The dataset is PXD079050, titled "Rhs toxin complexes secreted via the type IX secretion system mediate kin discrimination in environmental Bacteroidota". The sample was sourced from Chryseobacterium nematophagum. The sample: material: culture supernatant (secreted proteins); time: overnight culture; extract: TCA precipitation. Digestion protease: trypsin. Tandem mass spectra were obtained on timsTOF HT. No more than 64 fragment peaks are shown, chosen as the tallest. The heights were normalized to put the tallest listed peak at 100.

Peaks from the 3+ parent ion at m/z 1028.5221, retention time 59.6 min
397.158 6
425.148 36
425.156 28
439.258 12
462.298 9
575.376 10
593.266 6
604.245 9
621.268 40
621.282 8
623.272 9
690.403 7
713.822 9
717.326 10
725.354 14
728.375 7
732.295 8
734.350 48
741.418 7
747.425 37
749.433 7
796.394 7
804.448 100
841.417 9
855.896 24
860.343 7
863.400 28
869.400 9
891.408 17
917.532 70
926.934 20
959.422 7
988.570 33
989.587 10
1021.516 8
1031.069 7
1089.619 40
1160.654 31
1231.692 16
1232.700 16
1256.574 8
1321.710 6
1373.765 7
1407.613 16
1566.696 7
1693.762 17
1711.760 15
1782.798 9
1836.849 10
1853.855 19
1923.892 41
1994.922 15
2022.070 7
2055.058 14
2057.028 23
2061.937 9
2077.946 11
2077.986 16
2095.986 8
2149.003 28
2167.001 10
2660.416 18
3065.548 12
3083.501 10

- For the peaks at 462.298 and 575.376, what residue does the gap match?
  The two peaks differ by 113.078; this matches leucine or isoleucine (L/I), residue mass 113.084.

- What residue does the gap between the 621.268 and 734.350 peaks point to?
  The two peaks differ by 113.082; this matches leucine or isoleucine (L/I), residue mass 113.084.

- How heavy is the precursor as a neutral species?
  The expression (m/z − 1.00728) × 3 evaluates to 3082.544 Da.

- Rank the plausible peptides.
  M(ox)NYPVIEYQTNGANVAAAATAIGGDLLTTK
How sure: firm, 99%
Other candidates: none close

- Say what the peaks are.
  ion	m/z
a3	397.16
b3	425.15
internal-PVIE	439.26
y4	462.30
y5	575.38
b5-17	604.25
b5	621.27
y6	690.40
b6-17	717.33
b6	734.35
y7	747.43
y8	804.45
b7	863.40
y9	917.53
y10	988.57
y11	1089.62
y12	1160.65
y13	1231.69
y13 13C	1232.70
y15	1373.77
b15-17	1693.76
b18	1923.89
b19	1994.92
b20	2095.99
b21-18	2149.00
b21	2167.00

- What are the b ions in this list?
  b3, b5, b6, b7, b18, b19, b20 and b21.

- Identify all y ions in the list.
  y4, y5, y6, y7, y8, y9, y10, y11, y12, y13 and y15.

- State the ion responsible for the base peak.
  The peak at m/z 804.448 is assigned to y8, which represents the last 8 residues (GGDLLTTK), charge 1+.

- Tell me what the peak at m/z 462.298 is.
  Ion: y4. m/z: 462.298. Corresponds to the last 4 residues (LTTK), charge 1+.